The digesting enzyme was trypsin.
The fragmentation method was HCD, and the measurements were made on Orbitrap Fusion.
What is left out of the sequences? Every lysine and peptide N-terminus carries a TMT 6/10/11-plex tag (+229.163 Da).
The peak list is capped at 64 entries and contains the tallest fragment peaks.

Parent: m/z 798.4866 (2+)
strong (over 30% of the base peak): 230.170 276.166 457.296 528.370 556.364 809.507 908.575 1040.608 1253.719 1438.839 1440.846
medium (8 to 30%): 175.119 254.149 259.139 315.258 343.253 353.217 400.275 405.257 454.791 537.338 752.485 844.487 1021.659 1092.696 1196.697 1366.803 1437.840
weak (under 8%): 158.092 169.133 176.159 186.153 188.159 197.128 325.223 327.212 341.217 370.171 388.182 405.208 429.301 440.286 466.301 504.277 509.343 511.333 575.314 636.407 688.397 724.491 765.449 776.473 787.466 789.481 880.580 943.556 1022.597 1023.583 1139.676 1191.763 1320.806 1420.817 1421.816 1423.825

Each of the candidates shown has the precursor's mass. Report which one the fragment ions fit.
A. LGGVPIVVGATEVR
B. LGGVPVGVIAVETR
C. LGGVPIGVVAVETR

B
Ion matches (b and y): 14 for A, 24 for B and 18 for C.

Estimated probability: 99%
Labelled peaks:
175.119 → y1
276.166 → y2
405.208 → y3
504.277 → y4
575.314 → y5
688.397 → y6
787.466 → y7
844.487 → y8
943.556 → y9
1040.608 → y10
1139.676 → y11
1196.697 → y12
1253.719 → y13
343.253 → b1
400.275 → b2
457.296 → b3
556.364 → b4
752.485 → b6
809.507 → b7
908.575 → b8
1021.659 → b9
1092.696 → b10
1191.763 → b11
1320.806 → b12
158.092 → y1-NH3
259.139 → y2-NH3
388.182 → y3-NH3
1022.597 → y10-H2O
1023.583 → y10-NH3
315.258 → a1
429.301 → a3
528.370 → a4
724.491 → a6
880.580 → a8
789.481 → parent-H2O^2
169.133 → int. VP-CO
197.128 → int. VP
254.149 → int. GVP
341.217 → int. GVIA
353.217 → int. GVPV
466.301 → int. PVGVI
537.338 → int. PVGVIA
230.170 → intact tag